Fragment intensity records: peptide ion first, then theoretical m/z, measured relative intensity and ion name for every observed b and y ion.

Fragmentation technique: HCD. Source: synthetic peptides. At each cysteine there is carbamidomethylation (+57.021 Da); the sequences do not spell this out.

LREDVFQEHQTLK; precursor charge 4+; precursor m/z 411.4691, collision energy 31
147.113 ... 150 "y1"
200.121 ... 10 "b3 2+"
257.635 ... 90 "b4 2+"
260.197 ... 50 "y2"
270.192 ... 60 "b2"
313.685 ... 40 "y5 2+"
344.182 ... 10 "y8 3+"
361.245 ... 60 "y3"
378.206 ... 10 "y6 2+"
399.235 ... 60 "b3"
489.303 ... 60 "y4"
510.595 ... 20 "y12 3+"
514.262 ... 999 "b4"
515.769 ... 160 "y8 2+"
613.330 ... 220 "b5"
626.362 ... 100 "y5"
755.405 ... 120 "y6"
760.399 ... 20 "b6"
883.463 ... 30 "y7"

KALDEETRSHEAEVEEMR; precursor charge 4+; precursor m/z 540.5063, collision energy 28
175.119 ... 90 "y1"
200.139 ... 20 "b2"
282.626 ... 20 "y4 2+"
306.159 ... 350 "y2"
332.160 ... 140 "y5 2+"
389.863 ... 20 "b10 3+"
428.250 ... 80 "b4"
432.877 ... 390 "b11 3+"
435.202 ... 390 "y3"
456.557 ... 420 "b12 3+"
491.897 ... 160 "y12 3+"
499.571 ... 769 "b13 3+"
532.594 ... 150 "b14 3+"
564.245 ... 999 "y4"
565.251 ... 180 "y9 2+"
575.608 ... 140 "b15 3+"
577.925 ... 100 "y14 3+"
584.291 ... 440 "b10 2+"
616.267 ... 40 "y15 3+"
618.622 ... 60 "b16 3+"
648.813 ... 270 "b11 2+"
653.962 ... 390 "y16 3+"
663.313 ... 609 "y5"
677.641 ... 709 "y17 3+"
684.331 ... 230 "b12 2+"
737.341 ... 30 "y12 2+"
748.852 ... 729 "b13 2+"
792.356 ... 480 "y6"
798.387 ... 120 "b14 2+"
801.862 ... 20 "y13 2+"
862.908 ... 70 "b15 2+"
863.393 ... 350 "y7"
866.384 ... 80 "y14 2+"
923.897 ... 180 "y15 2+"
992.435 ... 30 "y8"

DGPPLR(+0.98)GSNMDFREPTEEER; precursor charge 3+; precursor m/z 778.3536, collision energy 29
175.119 ... 40 "y1"
270.108 ... 90 "b3"
304.162 ... 80 "y2"
367.161 ... 50 "b4"
433.204 ... 20 "y3"
480.245 ... 110 "b5"
596.783 ... 539 "y9 2+"
654.297 ... 10 "y10 2+"
760.347 ... 50 "y6"
776.838 ... 50 "y12 2+"
820.354 ... 70 "y13 2+"
848.865 ... 999 "y14 2+"
889.390 ... 30 "y7"
927.408 ... 150 "y15 2+"
983.950 ... 60 "y16 2+"
1015.450 ... 30 "b18 2+"
1032.476 ... 330 "y17 2+"
1192.559 ... 30 "y9"

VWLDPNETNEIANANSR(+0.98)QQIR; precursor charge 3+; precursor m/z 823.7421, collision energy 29
175.119 ... 250 "y1"
286.155 ... 999 "b2"
288.203 ... 140 "y2"
399.239 ... 140 "b3"
416.262 ... 160 "y3"
451.744 ... 20 "y7 2+"
514.266 ... 240 "b4"
544.320 ... 280 "y4"
701.405 ... 130 "y5"
725.362 ... 20 "b6"
788.437 ... 260 "y6"
854.404 ... 120 "b7"
902.480 ... 440 "y7"
955.452 ... 40 "b8"
973.517 ... 210 "y8"
978.480 ... 160 "y17 2+"
1027.482 ... 70 "b18 2+"
1069.495 ... 70 "b9"
1087.560 ... 420 "y9"
1158.597 ... 410 "y10"
1198.537 ... 370 "b10"
1271.682 ... 90 "y11"
1311.622 ... 40 "b11"

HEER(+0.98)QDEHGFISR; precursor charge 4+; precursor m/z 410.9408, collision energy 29
175.119 ... 150 "y1"
262.151 ... 450 "y2"
267.109 ... 470 "b2"
277.122 ... 20 "b4 2+"
358.696 ... 559 "y6 2+"
375.235 ... 320 "y3"
396.151 ... 160 "b3"
398.665 ... 40 "b6 2+"
423.217 ... 240 "y7 2+"
463.186 ... 80 "b7 2+"
480.730 ... 719 "y8 2+"
522.303 ... 210 "y4"
544.760 ... 80 "y9 2+"
553.237 ... 220 "b4"
579.325 ... 999 "y5"
716.384 ... 140 "y6"
845.426 ... 20 "y7"
960.453 ... 20 "y8"